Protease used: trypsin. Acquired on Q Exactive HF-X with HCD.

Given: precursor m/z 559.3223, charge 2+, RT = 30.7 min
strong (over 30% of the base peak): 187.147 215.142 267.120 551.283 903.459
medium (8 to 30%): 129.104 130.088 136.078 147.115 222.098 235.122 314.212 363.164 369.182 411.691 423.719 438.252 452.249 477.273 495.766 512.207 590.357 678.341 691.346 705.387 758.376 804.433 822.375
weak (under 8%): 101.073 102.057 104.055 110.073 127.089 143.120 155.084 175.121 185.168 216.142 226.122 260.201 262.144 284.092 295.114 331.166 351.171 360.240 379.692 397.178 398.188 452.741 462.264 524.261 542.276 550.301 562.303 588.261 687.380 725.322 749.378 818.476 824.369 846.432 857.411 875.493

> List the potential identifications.
TLVIESDGRK
Estimated confidence: 99%

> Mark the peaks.
m/z 187.15: a(2)
m/z 215.14: b(2)
m/z 129.10: y(1)-H2O
m/z 147.12: y(1)
m/z 804.43: y(7)
m/z 691.35: y(6)
m/z 314.21: b(3)
m/z 130.09: y(1)-NH3
m/z 562.30: y(5)
m/z 360.24: y(3)
m/z 102.06: immonium E

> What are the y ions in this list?
y1, y3, y5, y6 and y7.